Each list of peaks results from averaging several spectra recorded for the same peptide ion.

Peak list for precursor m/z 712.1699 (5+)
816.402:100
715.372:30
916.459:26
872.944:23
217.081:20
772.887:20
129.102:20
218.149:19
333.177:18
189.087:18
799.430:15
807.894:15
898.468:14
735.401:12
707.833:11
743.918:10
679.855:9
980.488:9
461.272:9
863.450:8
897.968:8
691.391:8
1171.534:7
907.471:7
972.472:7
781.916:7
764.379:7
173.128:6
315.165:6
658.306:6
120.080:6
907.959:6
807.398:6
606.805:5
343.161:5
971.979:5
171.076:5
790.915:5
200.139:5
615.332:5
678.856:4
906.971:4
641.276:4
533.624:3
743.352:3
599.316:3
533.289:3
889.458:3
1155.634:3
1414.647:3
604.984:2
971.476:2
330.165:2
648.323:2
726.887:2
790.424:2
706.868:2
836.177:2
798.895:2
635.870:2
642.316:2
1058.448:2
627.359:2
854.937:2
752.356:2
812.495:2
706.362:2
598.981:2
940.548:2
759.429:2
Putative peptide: SEIDNVKKQISNLQQSISDAEQRGENALKDAK [very high]
Modifications: none; Molecular formula: C147H250N46O56; Share of listed intensity explained: 84%; Residues the ladder does not order: S1-E2, D4-V6, K7-I10, S11-N12, Q22-E25, A27-L28, A31-K32
Peaks accounted for: y2 (218.149) | y3 (333.177) | y4 (461.272) | y7 (759.429) | y11++ (615.332) | y12++ (679.855) | y13++ (715.372) | y14++ (772.887) | y15++ (816.402) | y16++ (872.944) | y17++ (916.459) | y18++ (980.488) | b2 (217.081) | b3 (330.165) | b6 (658.306) | b10 (1155.634) | b12++ (678.856) | b13++ (735.401) | b14++ (799.430) | b14+++ (533.289) | b15++ (863.450) | b16++ (906.971) | b16+++ (604.984) | b26+++ (971.476) | y1-H2O (129.102) | y2-H2O (200.139) | y3-H2O (315.165) | y13-H2O++ (706.362) | y14-NH3++ (764.379) | y15-H2O++ (807.398) | y15-NH3++ (807.894) | y18-NH3++ (971.979) | b6-NH3 (641.276) | b13-NH3++ (726.887) | b14-H2O++ (790.424) | b14-NH3++ (790.915) | b15-NH3++ (854.937) | b16-H2O++ (897.968) | b16-NH3++ (898.468) | a2 (189.087) | internal IDN (343.161) | b14+++ iso1 (533.624) | y13-H2O++ iso1 (706.868) | b16++ iso1 (907.471) | b16++ iso2 (907.959) | y18-NH3++ iso1 (972.472)

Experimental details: Organism of origin: Homo sapiens. Precursors were fragmented using HCD.